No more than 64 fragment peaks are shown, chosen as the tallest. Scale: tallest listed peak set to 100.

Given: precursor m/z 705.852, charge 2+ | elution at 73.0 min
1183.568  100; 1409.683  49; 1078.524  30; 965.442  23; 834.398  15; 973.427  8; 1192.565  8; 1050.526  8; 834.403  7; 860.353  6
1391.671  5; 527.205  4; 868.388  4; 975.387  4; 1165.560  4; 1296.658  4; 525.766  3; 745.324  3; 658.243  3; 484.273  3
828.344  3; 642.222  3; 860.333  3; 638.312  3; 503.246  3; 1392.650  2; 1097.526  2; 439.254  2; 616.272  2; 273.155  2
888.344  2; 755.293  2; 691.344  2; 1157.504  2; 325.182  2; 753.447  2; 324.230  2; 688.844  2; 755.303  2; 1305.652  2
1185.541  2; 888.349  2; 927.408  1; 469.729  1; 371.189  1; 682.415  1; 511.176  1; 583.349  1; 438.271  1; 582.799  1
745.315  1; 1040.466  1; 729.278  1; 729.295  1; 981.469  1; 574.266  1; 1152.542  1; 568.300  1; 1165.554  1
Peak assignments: 616.272 y5+, 745.315 y6+, 860.353 y7+, 973.427 y8+, 1183.568 y10+, 1296.658 y11+, 325.182 b3+, 438.271 b4+, 1192.565 b10+, 1305.652 b11+, 1165.554 y10-H2O+, 324.230 LPL internal, 439.254 PLID internal, 511.176 DEHE internal, 568.300 PLIDE internal
Match: NLPLIDEHEMLS
P(correct): 0.99
Other candidates: n/a
PTMs: none | Molecular formula: C61H99N15O21S | Bond coverage: 9 of 11 | Protein: Virion protein (A0A6M4B745) | Location: 64-75 | Peptide ends: one end was not made by the enzyme | Order not fixed by the main ion series: H8-M10

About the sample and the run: For digestion, trypsin was used. Run on timsTOF HT.